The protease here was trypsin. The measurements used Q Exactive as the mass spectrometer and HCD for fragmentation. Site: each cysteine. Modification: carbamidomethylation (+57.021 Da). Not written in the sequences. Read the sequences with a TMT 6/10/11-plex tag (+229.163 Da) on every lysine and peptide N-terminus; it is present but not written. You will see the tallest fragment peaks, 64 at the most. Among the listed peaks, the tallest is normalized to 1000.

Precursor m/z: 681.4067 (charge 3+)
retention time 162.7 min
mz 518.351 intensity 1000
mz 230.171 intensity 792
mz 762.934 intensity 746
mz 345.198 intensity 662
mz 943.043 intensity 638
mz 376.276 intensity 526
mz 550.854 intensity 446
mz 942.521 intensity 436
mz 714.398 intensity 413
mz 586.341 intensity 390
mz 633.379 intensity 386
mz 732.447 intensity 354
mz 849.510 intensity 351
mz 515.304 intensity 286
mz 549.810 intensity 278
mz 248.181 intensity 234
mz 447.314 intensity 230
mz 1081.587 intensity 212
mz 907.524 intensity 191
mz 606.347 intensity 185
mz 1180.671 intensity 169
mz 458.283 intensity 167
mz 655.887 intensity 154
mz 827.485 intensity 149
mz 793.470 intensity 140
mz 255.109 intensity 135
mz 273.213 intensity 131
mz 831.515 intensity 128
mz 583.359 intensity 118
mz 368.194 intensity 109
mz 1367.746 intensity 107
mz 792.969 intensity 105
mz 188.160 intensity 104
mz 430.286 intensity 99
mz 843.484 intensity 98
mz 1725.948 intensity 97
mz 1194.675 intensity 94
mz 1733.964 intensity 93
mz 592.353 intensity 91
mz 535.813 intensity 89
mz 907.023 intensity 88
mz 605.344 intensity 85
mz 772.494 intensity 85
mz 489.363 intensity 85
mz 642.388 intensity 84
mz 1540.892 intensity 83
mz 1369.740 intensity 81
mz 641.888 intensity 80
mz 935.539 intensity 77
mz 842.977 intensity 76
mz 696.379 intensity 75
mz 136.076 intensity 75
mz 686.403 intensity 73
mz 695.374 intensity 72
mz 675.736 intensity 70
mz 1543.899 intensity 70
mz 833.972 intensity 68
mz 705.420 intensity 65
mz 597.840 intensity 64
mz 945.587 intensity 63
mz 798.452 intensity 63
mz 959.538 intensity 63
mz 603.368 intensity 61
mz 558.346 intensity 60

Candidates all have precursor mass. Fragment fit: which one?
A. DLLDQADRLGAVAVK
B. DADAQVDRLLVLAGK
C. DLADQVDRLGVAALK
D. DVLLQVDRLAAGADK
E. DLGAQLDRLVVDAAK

E, i.e. DLGAQLDRLVVDAAK. In terms of matched b and y ions, the counts are 7 for A, 4 for B, 7 for C, 4 for D and 22 for E.

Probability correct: 0.99
Peak labels: 230.171: whole tag, 345.198: b1, 376.276: y1, 430.286: a2, 447.314: y2, 458.283: b2, 515.304: b3, 518.351: y3, 549.810: b8²⁺, 550.854: y8²⁺, 558.346: a4, 586.341: b4, 597.840: b9-NH3²⁺, 606.347: b9²⁺, 633.379: y4, 655.887: b10²⁺, 675.736: p-NH3³⁺, 686.403: a5, 705.420: b11²⁺, 714.398: b5, 732.447: y5, 762.934: b12²⁺, 792.969: y13²⁺, 793.470: y13²⁺ isotope, 798.452: b13²⁺, 827.485: b6, 831.515: y6, 833.972: b14²⁺, 849.510: y14²⁺, 1081.587: b8-NH3, 1194.675: b9-NH3